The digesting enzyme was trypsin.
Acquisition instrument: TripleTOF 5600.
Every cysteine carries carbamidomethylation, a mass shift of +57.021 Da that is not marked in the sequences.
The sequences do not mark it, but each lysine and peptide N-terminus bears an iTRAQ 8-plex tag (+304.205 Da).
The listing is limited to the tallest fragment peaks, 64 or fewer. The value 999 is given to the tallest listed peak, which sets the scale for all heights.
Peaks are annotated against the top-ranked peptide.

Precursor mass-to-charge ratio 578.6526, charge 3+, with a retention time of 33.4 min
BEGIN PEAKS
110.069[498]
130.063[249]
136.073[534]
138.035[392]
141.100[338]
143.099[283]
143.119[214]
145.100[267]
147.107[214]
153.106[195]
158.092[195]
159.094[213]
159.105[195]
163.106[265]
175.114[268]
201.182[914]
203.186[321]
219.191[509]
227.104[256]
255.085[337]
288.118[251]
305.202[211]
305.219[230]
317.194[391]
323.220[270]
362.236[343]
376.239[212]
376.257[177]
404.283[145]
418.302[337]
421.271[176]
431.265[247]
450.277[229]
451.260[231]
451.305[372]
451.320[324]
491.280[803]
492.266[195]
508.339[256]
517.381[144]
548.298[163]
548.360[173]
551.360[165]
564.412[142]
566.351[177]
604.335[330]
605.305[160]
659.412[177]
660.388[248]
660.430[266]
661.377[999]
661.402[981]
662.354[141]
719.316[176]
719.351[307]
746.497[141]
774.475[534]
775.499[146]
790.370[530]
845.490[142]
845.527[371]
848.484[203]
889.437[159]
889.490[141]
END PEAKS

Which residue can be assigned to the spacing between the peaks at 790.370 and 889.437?
For a gap of 99.067, the match is valine (V), with residue mass 99.068.

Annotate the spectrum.
b4 at 661.377, b2 at 491.280, b5 at 774.475, y8 at 790.370, y3 at 317.194, internal DAT at 288.118, y1-NH3 at 158.092, b1 at 376.257, y9 at 889.437, b6 at 845.490

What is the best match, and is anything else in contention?
ADIGIAVADATDAAR [99%]

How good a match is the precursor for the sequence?
With a calculated m/z of 578.6494, the error comes to +5.6 ppm.

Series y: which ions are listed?
y3, y8 and y9.